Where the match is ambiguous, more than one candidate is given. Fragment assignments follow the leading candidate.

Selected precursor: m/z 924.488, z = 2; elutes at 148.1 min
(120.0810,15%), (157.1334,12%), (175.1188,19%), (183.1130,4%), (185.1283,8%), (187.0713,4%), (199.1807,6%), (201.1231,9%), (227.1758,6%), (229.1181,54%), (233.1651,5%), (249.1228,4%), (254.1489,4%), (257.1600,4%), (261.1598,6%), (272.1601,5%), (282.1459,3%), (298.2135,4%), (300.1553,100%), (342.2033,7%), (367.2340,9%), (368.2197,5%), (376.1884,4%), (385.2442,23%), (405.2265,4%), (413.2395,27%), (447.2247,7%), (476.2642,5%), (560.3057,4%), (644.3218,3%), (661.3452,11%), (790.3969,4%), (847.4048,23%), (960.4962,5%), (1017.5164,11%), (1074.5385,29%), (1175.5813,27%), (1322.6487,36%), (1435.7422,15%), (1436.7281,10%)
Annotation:
175.1188,y1+
405.2265,y3+
476.2642,y4+
661.3452,y6+
790.3969,y7+
847.4048,y8+
960.4962,y9+
1017.5164,y10+
1074.5385,y11+
1175.5813,y12+
1322.6487,y13+
1435.7422,y14+
229.1181,b2+
300.1553,b3+
413.2395,b4+
257.1600,y2-NH3+
644.3218,y6-NH3+
282.1459,b3-H2O+
201.1231,a2+
272.1601,a3+
385.2442,a4+
157.1334,int. AI-CO
185.1283,int. AI
187.0713,int. DA
199.1807,int. II-CO
227.1758,int. II
233.1651,int. IF-CO
249.1228,int. FT
261.1598,int. IF
298.2135,int. AII
120.0810,immonium F
Possible sequences: {"LDAIIFTGGIGENAAMVR": "99%"}
PTMs: none
Molecular formula: C81H134N22O25S
Share of listed intensity explained: 90%
Bond coverage: 14 of 17
Taxon: Proteus mirabilis
Observed mass: 1846.961 Da

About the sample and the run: Organisms in this study: Candida albicans and Proteus mirabilis HI4320. Experimental condition: strain: HI4320; medium: KBM cell culture medium; treatment: none (unconditioned medium); time: 5 h. Proteins were cut into peptides with trypsin. The instrument in this experiment was Q Exactive HF.